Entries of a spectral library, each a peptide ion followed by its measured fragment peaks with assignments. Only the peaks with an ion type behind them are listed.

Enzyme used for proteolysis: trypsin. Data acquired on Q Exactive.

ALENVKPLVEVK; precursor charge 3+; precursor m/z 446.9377
102.0551 <1025> "immonium E"
129.1021 <9999> "y1-H2O"
130.0860 <2466> "y1-NH3"
147.1125 <4253> "y1"
157.1331 <9838> "a2"
228.1699 <922> "y2-H2O"
246.1804 <2741> "y2"
310.2116 <1352> "int PLV"
343.1605 <472> "int ENV"
357.1747 <608> "int LEN"
357.2121 <1267> "y3-H2O"
375.2240 <899> "y3"
438.3081 <249> "int VKPL"
439.2544 <3523> "int PLVE"
474.2921 <878> "y4"
538.3208 <1055> "int PLVEV"
569.3316 <209> "y10-NH3++"
587.3730 <399> "y5"
666.4128 <638> "y6-H2O"
684.4252 <6044> "y6"
812.5216 <1859> "y7"
1136.6523 <766> "y10-H2O"
1154.6731 <604> "y10"
Confidence in the match: 0.99

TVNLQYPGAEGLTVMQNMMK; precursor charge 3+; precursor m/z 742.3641
101.0701 <3440> "immonium Q"
102.0557 <1893> "immonium E"
104.0534 <1889> "immonium M"
129.1024 <2571> "y1-H2O"
130.0869 <1044> "y1-NH3"
136.0760 <3991> "immonium Y"
143.1183 <655> "int GL-CO"
147.1130 <2888> "y1"
155.0817 <1210> "int PG"
171.1123 <689> "int GL"
173.1288 <9999> "a2"
187.1440 <1835> "int LT-CO"
197.1290 <737> "int LT-H2O"
200.1397 <1511> "int NL-CO"
201.1239 <3808> "b2"
214.1194 <446> "int VN"
215.1397 <1987> "int LT"
226.1184 <2167> "int PGA"
228.1344 <1667> "int NL"
243.1088 <449> "int QN"
260.1064 <592> "int MQ"
278.1536 <1589> "y2"
315.1664 <4387> "b3"
355.1613 <1872> "int PGAE"
356.1938 <1203> "int NLQ"
374.1495 <2988> "int MQN"
409.1924 <743> "y3"
412.1810 <1095> "int PGAEG"
428.2464 <678> "b4"
505.1894 <672> "int MQNM"
523.2350 <2622> "y4"
651.2981 <1091> "y5"
719.3687 <871> "b6"
782.3345 <5878> "y6"
873.4478 <720> "b8"
881.4023 <1089> "y7"
982.4461 <1861> "y8"
Confidence in the match: 0.99

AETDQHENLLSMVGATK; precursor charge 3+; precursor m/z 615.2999
101.0704 <1428> "immonium Q"
102.0552 <6913> "immonium E"
104.0529 <1842> "immonium M"
110.0713 <4746> "immonium H"
129.1018 <4423> "y1-H2O"
147.1126 <3864> "y1"
157.0966 <1838> "int VG"
173.0917 <9999> "a2"
183.1120 <912> "int LS-H2O"
191.0847 <600> "int SM-CO"
201.0865 <3642> "b2"
201.1224 <1240> "int LS"
217.0804 <529> "int TD"
219.0788 <1191> "int SM"
228.1331 <626> "int NL"
230.1485 <718> "y2-H2O"
248.1599 <3625> "y2"
249.0966 <1737> "int HE-H2O"
267.1076 <610> "int HE"
319.1965 <569> "y3"
376.2188 <4255> "y4"
381.1493 <712> "int DQH"
428.2485 <7153> "int NLLS"
475.2895 <2944> "y5"
482.1975 <478> "int TDQH"
606.3214 <857> "y6"
693.3575 <8525> "y7"
806.4464 <886> "y8"
811.3228 <512> "b7"
925.3627 <2407> "b8"
1038.4458 <2013> "b9"
Confidence in the match: 0.99

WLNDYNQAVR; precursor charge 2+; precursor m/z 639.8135
101.0710 <333> "immonium Q"
136.0754 <1256> "immonium Y"
158.0918 <396> "y1-NH3"
159.0911 <7309> "immonium W"
175.1181 <2384> "y1"
230.0760 <442> "int ND"
243.1083 <518> "int NQ"
272.1750 <5126> "a2"
274.1858 <395> "y2"
300.1697 <693> "b2"
314.1454 <305> "int NQA"
345.2248 <688> "y3"
393.1404 <394> "int NDY"
397.1844 <295> "b3-NH3"
456.2574 <261> "y4-NH3"
473.2805 <730> "y4"
512.2137 <232> "b4-NH3"
570.2974 <215> "y5-NH3"
587.3228 <1965> "y5"
733.3657 <181> "y6-NH3"
750.3843 <5258> "y6"
865.4128 <2315> "y7"
962.4294 <1650> "y8-NH3"
979.4556 <9999> "y8"
1075.5048 <614> "y9-NH3"
1092.5408 <3510> "y9"
Confidence in the match: 0.99